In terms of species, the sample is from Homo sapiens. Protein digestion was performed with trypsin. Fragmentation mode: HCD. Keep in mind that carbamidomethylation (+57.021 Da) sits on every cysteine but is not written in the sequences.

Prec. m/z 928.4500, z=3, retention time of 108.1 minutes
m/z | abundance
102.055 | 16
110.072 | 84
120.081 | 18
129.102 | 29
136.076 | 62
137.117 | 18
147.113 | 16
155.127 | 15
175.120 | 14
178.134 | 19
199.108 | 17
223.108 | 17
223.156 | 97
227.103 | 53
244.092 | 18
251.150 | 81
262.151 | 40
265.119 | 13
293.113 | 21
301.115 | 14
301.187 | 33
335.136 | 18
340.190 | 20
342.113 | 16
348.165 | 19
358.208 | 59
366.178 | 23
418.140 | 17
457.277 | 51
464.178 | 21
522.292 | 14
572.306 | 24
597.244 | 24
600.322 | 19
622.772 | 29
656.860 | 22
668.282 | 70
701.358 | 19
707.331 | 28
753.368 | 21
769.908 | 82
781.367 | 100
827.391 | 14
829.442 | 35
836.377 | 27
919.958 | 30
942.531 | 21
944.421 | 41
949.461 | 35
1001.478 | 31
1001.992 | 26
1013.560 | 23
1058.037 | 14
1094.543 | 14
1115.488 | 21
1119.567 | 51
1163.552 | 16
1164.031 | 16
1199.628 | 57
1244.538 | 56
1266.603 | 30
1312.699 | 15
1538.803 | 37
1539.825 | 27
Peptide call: HIDCAAIYGNEPEIGEALKEDVGPGK isolated at M+1
Estimated probability: 90%
Could also be: -
Matched intensity: 78%
Bond coverage: 19 of 25
Assigned peaks:
mz,ion
102.055,imm(E)
110.072,imm(H)
129.102,y1-H2O
136.076,imm(Y)
147.113,y1
199.108,internal EP-CO
223.156,a2
227.103,internal EP
244.092,internal NE
251.150,b2
301.115,internal GNE
301.187,y3
335.136,internal YGN
340.190,internal PEI
348.165,b3-H2O
358.208,y4
366.178,b3
418.140,internal DCAA
457.277,y5
464.178,internal YGNE
572.306,y6
597.244,b5
600.322,y12^2
622.772,b11^2
656.860,y13^2
668.282,b6
701.358,y7
753.368,a7
769.908,y15^2
781.367,b7
829.442,y8
919.958,y18^2
942.531,y9
944.421,b8
1001.478,y19^2
1013.560,y10
1058.037,y20^2
1115.488,b10
1163.552,b21^2
1199.628,y12
1244.538,b11
1266.603,y24^2
1312.699,y13
1538.803,y15